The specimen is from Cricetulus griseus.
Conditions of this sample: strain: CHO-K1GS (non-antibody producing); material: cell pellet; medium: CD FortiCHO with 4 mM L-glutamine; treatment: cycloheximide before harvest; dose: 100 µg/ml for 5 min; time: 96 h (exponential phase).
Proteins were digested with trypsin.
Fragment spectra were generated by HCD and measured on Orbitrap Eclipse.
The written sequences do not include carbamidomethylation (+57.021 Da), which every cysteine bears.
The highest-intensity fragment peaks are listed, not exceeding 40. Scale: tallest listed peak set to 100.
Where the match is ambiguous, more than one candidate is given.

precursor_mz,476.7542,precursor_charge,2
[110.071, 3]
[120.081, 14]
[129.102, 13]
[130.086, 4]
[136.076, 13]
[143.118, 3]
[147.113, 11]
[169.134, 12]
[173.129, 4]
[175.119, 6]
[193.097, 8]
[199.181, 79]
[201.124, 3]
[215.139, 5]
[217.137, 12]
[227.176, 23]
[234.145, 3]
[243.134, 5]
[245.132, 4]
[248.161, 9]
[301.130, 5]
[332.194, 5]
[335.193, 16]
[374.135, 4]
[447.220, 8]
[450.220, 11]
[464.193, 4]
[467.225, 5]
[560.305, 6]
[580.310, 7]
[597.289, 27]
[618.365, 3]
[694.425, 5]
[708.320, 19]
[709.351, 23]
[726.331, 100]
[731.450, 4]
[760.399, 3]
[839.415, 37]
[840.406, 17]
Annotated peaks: 726.331 (y6+) | 199.181 (a2+) | 839.415 (y7+) | 597.289 (y5+) | 227.176 (b2+) | 708.320 (y6-H2O+) | 335.193 (y3+) | 120.081 (immonium F) | 129.102 (y1-H2O+) | 147.113 (y1+) | 450.220 (y4+) | 248.161 (y2+) | 215.139 (int. LE-CO) | 243.134 (int. LE) | 130.086 (y1-NH3+)
Putative peptide: LLEFDSTK
Estimated probability: 0.99
Molecular formula: C43H69N9O15
Precursor error: +2.7 ppm
Bonds covered: 7 of 7
Source protein: Glycosylated lysosomal membrane protein (Glmp, G3HG87)
Species: Cricetulus griseus
Neutral mass: 951.494 Da
Residues the ladder does not order: none
Probable co-eluting peptide: YHYVGTFLDGQK, charge 3, m/z 476.57; its peaks: 301.130 (b2+) | 332.194 (y3+) | 447.220 (y4+) | 464.193 (b3+) | 560.305 (y5+)